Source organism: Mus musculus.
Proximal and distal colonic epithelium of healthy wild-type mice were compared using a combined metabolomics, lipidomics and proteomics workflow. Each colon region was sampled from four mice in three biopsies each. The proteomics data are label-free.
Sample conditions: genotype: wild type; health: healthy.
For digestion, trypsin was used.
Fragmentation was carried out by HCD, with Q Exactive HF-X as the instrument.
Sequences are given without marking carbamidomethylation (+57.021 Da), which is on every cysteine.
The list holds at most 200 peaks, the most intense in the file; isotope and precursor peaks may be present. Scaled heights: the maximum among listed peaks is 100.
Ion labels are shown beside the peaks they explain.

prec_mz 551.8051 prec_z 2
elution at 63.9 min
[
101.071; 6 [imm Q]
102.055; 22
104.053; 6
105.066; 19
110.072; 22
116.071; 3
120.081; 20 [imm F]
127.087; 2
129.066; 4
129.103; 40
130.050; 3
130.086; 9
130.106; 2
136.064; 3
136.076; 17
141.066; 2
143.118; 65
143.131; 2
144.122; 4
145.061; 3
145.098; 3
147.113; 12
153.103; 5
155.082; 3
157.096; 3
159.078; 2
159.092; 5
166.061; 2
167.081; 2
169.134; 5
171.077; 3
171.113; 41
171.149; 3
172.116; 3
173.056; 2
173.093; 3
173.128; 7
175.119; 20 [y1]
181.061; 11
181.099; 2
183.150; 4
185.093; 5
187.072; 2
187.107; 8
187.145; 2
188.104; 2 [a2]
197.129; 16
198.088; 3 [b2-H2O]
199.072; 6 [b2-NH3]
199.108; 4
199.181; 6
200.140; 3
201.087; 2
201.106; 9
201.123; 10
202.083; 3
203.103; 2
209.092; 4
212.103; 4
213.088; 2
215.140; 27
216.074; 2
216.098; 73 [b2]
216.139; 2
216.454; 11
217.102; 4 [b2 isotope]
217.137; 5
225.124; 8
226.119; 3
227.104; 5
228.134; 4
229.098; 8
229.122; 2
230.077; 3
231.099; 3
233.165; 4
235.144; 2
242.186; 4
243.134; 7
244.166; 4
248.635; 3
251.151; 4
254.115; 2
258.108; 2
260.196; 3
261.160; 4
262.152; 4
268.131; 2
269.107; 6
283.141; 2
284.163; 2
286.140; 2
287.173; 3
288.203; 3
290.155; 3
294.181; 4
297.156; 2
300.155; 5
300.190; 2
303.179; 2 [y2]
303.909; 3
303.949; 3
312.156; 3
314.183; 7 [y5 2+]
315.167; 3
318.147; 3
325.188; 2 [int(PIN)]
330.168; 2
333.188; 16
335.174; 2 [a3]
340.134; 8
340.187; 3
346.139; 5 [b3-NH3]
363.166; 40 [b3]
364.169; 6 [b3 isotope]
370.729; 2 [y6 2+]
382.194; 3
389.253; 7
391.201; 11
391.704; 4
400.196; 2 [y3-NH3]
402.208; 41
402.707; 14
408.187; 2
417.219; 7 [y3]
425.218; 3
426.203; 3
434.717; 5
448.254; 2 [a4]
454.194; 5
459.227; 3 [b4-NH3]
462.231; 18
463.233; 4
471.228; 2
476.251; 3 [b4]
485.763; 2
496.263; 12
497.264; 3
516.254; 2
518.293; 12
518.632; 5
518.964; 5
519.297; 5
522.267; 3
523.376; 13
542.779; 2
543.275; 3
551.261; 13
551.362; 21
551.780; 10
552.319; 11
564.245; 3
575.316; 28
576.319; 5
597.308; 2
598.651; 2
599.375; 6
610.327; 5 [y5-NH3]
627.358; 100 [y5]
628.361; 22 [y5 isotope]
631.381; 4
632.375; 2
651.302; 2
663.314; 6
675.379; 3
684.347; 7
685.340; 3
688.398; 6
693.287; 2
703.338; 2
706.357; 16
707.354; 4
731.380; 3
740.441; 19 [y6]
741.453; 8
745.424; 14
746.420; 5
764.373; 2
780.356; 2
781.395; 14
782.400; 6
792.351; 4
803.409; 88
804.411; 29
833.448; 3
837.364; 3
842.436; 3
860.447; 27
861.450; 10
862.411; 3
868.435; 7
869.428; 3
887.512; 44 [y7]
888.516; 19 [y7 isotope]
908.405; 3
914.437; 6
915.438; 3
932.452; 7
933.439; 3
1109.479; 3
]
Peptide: SQFLPINQR
Confidence: near certain, 98%
Modifications: none
Molecular formula: C49H79N15O14
Calculated mass: 1101.5931 Da
Mass error: +2.3 ppm
Backbone bonds with an ion: 6 of 8
Stretches of unproven order: S1-Q2, P5-I6
Likely co-fragmented peptide: GLEPMLEASR [z=2] - b2 171.113, y2 262.152, b3 300.155, y3 333.188, y4 462.231, y5 575.316, y6 706.357, y7 803.409, y8 932.452